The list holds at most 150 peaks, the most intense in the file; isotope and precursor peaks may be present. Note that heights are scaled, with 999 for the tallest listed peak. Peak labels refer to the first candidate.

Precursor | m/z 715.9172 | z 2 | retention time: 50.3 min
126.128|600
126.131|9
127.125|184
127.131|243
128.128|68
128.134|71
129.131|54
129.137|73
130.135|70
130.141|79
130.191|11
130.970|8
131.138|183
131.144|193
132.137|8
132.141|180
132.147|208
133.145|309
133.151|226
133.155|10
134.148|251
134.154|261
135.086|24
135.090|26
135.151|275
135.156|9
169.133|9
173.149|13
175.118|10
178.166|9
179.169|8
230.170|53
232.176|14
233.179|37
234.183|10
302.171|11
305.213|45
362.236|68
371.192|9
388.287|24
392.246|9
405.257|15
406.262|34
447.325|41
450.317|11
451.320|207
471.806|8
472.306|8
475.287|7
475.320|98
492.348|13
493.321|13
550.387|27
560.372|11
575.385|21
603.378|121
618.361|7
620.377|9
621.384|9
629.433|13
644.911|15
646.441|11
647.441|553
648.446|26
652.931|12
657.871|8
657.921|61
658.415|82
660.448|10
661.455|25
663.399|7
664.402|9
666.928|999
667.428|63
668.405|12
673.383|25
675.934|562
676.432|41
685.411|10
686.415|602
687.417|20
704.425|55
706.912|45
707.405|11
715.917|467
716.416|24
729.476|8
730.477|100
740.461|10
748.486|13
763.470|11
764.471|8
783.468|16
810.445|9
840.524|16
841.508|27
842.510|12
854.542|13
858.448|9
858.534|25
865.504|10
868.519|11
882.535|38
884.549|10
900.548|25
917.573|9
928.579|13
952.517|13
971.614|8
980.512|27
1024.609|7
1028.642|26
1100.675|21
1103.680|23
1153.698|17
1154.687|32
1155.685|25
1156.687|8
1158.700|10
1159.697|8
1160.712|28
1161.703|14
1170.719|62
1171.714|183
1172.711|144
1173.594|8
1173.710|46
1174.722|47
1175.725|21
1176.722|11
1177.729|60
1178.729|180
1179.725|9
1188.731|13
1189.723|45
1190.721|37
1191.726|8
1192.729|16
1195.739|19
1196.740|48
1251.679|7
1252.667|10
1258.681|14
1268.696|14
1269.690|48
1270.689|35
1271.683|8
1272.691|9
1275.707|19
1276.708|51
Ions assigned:
666.928  precursor-H3PO4²⁺
686.415  b4-H3PO4
126.128  reporter ion
647.441  y3
715.917  precursor²⁺
133.145  reporter ion
135.151  reporter ion
134.154  reporter ion
134.148  reporter ion
127.131  reporter ion
133.151  reporter ion
132.147  reporter ion
451.320  y1
131.144  reporter ion
127.125  reporter ion
131.138  reporter ion
132.141  reporter ion
603.378  b3
730.477  y4-H3PO4
475.320  b2
130.141  reporter ion
129.137  reporter ion
128.134  reporter ion
130.135  reporter ion
362.236  b1
128.128  reporter ion
667.428  precursor-H3PO4²⁺ iso1
129.131  reporter ion
706.912  precursor-H2O²⁺
305.213  intact tag
447.325  a2
882.535  b6-H3PO4
980.512  b6
550.387  y2
648.446  y3 iso1
858.534  y5-H3PO4
716.416  precursor²⁺ iso1
575.385  a3
687.417  b4-H3PO4 iso1
783.468  b5-H3PO4
952.517  a6
629.433  y3-H2O
707.405  precursor-NH3²⁺
133.155  reporter ion
126.131  reporter ion
135.156  reporter ion
810.445  y4-H2O
132.137  reporter ion
971.614  y6-H3PO4
Match: (+304.21)-GLQT(+79.97)PVK(+304.21)
Certainty: 99%
PTMs: a TMTpro tag on the N-terminus, phosphorylation on T4 and a TMTpro tag on K7 | Chemical formula: C49[13C]14H110N11[15N]4O19P | Monoisotopic mass: 1429.8191 Da | Matched intensity: 71% | Bond coverage: 6 of 6 | Precursor neutral mass: 1429.820 Da | Order taken from the database: none

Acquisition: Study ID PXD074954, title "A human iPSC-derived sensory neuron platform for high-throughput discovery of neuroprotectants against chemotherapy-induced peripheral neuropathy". Sample organism: Homo sapiens. Sample details: run type: fraction series; extract: Fe-NTA phosphopeptide enrichment; fraction: 6. The protease used was trypsin. Instrument and fragmentation method: Orbitrap Ascend, HCD.